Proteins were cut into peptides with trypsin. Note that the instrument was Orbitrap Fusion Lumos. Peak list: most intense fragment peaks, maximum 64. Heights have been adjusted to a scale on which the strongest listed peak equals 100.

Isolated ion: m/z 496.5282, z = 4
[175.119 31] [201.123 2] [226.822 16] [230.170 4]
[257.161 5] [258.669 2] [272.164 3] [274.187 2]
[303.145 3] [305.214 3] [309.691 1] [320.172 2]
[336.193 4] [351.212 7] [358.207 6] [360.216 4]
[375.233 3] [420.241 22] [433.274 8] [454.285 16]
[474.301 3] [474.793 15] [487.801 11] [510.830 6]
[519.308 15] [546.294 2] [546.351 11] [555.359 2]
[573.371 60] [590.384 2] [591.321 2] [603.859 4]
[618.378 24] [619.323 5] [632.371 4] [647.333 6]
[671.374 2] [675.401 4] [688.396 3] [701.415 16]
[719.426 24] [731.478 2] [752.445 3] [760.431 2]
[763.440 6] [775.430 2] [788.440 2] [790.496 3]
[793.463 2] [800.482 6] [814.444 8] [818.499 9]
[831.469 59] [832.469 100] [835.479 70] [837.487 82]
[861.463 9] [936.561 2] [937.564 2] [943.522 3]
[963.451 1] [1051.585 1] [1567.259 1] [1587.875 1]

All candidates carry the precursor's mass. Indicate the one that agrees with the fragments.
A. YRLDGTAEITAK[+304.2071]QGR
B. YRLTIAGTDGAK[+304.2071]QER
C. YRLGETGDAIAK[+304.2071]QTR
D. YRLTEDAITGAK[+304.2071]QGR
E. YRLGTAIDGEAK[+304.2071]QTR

Option C: YRLGETGDAIAK[+304.2071]QTR. The number of matched b and y ions is 4 for A, 3 for B, 10 for C, 3 for D and 5 for E.

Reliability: 99%
Assigned peaks: 175.119 is y(1), 303.145 is b(2)-NH3, 305.214 is whole tag, 320.172 is b(2), 454.285 is y(5)(2+), 510.830 is y(6)(2+), 546.351 is y(7)(2+), 591.321 is a(5), 603.859 is y(8)(2+), 619.323 is b(5), 632.371 is y(9)(2+), 832.469 is y(13)(2+), 963.451 is b(9)